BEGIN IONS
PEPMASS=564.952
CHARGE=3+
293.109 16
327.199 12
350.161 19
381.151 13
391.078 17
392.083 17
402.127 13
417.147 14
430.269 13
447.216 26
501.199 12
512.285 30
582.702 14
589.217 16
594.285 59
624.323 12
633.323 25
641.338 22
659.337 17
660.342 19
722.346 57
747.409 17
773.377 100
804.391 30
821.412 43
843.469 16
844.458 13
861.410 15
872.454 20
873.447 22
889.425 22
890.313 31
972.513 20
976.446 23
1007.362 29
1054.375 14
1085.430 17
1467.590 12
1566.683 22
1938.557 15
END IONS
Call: (+26)-HWPFQVVNDGDKPK
Posterior probability: 0.90
Calculated mass: 1691.8420 Da
Share of listed intensity explained: 44%
Bonds covered: 7 of 13
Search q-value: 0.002
Stretches of unproven order: H1-W2, D9-K14
Fragment assignments:
  659.337 y6
  773.377 y7
  872.454 y8
  350.161 b2
  447.216 b3
  594.285 b4
  722.346 b5
  821.412 b6
  641.338 y6-H2O
  804.391 b6-NH3
  402.127 internal NDGD

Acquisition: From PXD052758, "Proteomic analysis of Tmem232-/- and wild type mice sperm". Organism of origin: Mus musculus. Sample details: material: sperm from caudal epididymis; time: 8 weeks old; multiplexed genotypes: Tmem232 knockout and wild type. Proteolytic enzyme: trypsin. Run on timsTOF Pro. Charge deconvolution was applied to those fragments whose charge was readable.